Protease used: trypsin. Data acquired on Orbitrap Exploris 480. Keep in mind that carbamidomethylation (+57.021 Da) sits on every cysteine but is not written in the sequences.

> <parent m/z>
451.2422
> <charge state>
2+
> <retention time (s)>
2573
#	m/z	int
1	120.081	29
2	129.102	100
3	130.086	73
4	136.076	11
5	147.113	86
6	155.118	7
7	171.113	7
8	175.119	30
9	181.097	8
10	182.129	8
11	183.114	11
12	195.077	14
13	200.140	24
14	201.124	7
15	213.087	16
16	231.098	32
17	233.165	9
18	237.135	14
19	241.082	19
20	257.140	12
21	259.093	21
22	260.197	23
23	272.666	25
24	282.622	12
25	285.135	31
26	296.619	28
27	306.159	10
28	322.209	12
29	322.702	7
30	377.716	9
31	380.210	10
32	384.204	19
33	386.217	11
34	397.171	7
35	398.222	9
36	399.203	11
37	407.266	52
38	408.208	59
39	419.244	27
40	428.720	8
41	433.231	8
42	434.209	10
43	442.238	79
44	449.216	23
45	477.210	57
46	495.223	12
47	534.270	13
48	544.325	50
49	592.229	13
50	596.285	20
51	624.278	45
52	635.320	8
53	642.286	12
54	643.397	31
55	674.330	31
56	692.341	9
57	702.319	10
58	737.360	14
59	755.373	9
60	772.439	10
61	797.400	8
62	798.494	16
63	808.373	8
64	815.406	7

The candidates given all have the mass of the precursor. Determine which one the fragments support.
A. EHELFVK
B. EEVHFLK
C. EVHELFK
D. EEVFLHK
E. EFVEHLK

Choice B (EEVHFLK). Number of matched b and y ions: 3 for A, 11 for B, 5 for C, 7 for D and 5 for E.

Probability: 0.99
Annotation:
129.10: y1-H2O
147.11: y1
442.24: p-H2O²⁺
130.09: y1-NH3
477.21: b4-H2O
407.27: y3
544.33: y4
624.28: b5-H2O
231.10: a2
285.14: internal-HF
643.40: y5
120.08: imm F
272.67: y4²⁺
260.20: y2
259.09: b2
384.20: internal-VHF
241.08: b2-H2O
237.14: internal-VH
737.36: b6-H2O
495.22: b4
257.14: internal-HF-CO
642.29: b5
772.44: y6
755.37: b6
377.72: y6-H2O²⁺
398.22: internal-HFL